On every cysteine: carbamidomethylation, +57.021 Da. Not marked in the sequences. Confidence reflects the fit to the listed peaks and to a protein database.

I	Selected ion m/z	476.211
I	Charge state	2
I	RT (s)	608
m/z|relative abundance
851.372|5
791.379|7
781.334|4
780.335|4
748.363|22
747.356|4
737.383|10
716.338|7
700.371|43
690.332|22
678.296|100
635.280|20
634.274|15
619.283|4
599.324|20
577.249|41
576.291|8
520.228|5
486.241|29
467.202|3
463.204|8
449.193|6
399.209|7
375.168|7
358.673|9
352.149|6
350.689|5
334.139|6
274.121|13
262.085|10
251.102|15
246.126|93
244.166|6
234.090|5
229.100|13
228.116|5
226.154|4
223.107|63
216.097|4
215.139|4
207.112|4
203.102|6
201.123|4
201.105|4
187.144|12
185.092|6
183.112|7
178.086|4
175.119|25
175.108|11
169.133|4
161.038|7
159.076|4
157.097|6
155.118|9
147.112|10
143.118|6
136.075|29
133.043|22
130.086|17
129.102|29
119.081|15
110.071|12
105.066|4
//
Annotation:
175.119,y1
449.193,y3
520.228,y4
577.249,y5
678.296,y6
791.379,y7
274.121,b2
375.168,b3
133.043,a1
246.126,a2
467.202,precursor-H2O²⁺
Match: CLTGANCR [99%]
Modified residues: only the fixed ones
Molecular formula: C35H62N14O13S2
Backbone bonds with an ion: 6 of 7
From protein: Uncharacterized protein LOC116293538 isoform X1 (LOC116293538, A0A6P8HKE0)
Residues whose order the peaks leave open: N6-C7

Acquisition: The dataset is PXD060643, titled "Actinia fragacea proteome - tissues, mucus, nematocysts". The sample was sourced from Actinia fragacea. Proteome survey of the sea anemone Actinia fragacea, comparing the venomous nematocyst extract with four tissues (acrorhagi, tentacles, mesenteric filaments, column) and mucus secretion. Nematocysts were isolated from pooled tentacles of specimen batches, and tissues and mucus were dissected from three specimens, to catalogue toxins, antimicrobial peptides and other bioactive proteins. Sample details: material: nematocysts; extract: SDT buffer protein extract, trypsin digest. For digestion, trypsin was used. Measured on Q Exactive HF.